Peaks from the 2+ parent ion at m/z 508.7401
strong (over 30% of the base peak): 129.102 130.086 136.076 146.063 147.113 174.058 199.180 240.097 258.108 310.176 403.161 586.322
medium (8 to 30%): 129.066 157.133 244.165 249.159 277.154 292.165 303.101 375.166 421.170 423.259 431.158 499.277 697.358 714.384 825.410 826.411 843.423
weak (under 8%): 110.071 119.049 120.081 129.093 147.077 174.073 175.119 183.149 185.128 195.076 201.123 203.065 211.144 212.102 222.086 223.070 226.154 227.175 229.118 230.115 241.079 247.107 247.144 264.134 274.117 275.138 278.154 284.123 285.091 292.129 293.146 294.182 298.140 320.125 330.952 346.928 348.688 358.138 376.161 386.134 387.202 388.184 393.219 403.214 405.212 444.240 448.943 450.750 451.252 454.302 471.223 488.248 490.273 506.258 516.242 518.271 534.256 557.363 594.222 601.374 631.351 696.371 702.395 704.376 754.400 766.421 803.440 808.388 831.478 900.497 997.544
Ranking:
1. (+42.01)-MEQYIYK [0.99]
Modified residues: acetylation on the N-terminus
Precursor mass error: -2.8 ppm
Intensity explained: 70%
Bond coverage: 6 of 6
Ion assignments: 310.176 (y2+); 146.063 (a1+); 136.076 (imm Y); 240.097 (int(EQ-H2O)); 174.058 (b1+); 147.113 (y1+); 403.161 (a3+); 129.102 (y1-H2O+); 586.322 (y4+); 258.108 (int(EQ)); 130.086 (y1-NH3+); 423.259 (y3+); 843.423 (y6+); 249.159 (int(YI-CO)); 421.170 (int(EQY)); 697.358 (y5-NH3+); 292.165 (y2-H2O+); 431.158 (b3+); 277.154 (int(YI)); 714.384 (y5+); 303.101 (b2+); 826.411 (y6-H2O+ 13C); 825.410 (y6-H2O+); 405.212 (int(QYI)); 594.222 (b4+); 292.129 (int(QY)); 264.134 (int(QY-CO)); 534.256 (int(EQYI)); 230.115 (int(EQ-CO)); 285.091 (b2-H2O+); 293.146 (y2-NH3+)

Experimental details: Material from Homo sapiens was analysed. Fragmentation type: HCD.